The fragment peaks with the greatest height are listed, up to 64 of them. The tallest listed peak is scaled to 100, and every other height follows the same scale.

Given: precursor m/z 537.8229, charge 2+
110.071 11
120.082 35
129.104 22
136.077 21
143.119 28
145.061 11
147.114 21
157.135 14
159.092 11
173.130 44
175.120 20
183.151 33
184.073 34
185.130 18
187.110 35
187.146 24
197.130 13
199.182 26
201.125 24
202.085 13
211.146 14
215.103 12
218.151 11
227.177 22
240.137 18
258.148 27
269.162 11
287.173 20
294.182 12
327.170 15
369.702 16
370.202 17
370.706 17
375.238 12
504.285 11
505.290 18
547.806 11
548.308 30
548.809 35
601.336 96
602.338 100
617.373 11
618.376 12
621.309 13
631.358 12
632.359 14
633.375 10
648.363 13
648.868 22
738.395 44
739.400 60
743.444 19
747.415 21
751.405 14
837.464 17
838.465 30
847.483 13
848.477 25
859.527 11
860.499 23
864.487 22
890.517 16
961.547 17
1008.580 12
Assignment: IAFAQVLNAK (0.90)
PTMs: none
Chemical formula: C50H83N13O13
Mass error: +7.4 ppm
Bond coverage: 5 of 9
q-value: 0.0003
Neutral mass: 1073.631 Da
Fragment matches:
120.082 imm. F
129.104 y1-H2O
147.114 y1
157.135 a2
185.130 b2
201.125 y2-NH3
218.151 y2
743.444 b7
890.517 y8
961.547 y9

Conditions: Protease for the digest: trypsin. Acquisition: HCD on Orbitrap Fusion Lumos.